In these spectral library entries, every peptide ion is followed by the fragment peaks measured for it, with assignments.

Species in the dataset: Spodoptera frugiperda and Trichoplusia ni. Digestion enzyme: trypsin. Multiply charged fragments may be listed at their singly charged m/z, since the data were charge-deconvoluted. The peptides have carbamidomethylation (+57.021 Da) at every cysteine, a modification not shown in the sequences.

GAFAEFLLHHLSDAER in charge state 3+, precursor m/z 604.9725
110.072(254) = immonium H|116.071(28)|120.081(1000) = immonium F|129.066(49) = b2+|129.102(101)|130.087(58)
136.076(158)|140.070(28)|141.102(29)|143.118(36)|147.113(104)|155.082(29)
156.077(94)|158.093(26) = y1-NH3+|169.134(34)|173.129(48) = internal LS-CO|174.055(35)|175.119(223) = y1+
183.056(28)|183.113(25) = internal LS-H2O|183.149(80)|185.071(26)|185.165(41)|191.118(124) = internal AF-CO
197.129(29)|199.181(36)|201.087(58) = internal AE|201.123(59) = internal LS|207.113(42)|211.145(34)
213.087(34)|219.114(66) = internal AF|223.156(26) = internal LH-CO|229.119(39)|231.114(42)|233.166(47)
251.103(133)|251.149(46) = internal LH|267.110(37)|270.160(58)|275.126(28) = internal HH|276.134(97) = b3+
277.119(41) = internal EF|279.098(37)|294.182(27)|326.173(27)|348.155(93) = internal FAE|375.199(94) = y3+
390.203(29) = internal EFL|577.260(101) = y5+|589.347(119)|595.816(26) = y10++|690.344(132) = y6+|702.427(35)
779.402(29)|827.399(359) = y7+|892.485(47)|932.485(42)|964.461(332) = y8+|1077.544(86) = y9+
1337.700(86) = y11+|1448.728(56) = y12-H2O+|1466.743(64) = y12+|1537.771(109) = y13+
Match probability: 99%